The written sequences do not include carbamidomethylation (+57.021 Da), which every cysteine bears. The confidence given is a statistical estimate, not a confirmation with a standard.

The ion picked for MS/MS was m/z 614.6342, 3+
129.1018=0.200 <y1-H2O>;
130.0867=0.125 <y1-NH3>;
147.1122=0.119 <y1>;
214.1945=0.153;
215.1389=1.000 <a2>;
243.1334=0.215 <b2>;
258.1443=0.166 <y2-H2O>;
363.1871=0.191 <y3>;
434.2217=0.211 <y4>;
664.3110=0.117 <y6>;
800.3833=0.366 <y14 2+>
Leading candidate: LEDEVHRAEVTEASEK
Estimated probability: 90%
Competing matches: none
Mods: none
Calculated mass: 1840.8803 Da
Error: +0.3 ppm
Matched intensity: 95%
Cleavages seen: 5 of 15
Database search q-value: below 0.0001
From protein: Trigger factor (tig, A0AAD3X5Z6)
Observed mass: 1840.881 Da

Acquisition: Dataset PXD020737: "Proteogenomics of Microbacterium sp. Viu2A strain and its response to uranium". This one is from Microbacterium sp. Recorded for this sample: strain: Viu2A. Digestion protease: trypsin. Acquired on Q Exactive HF.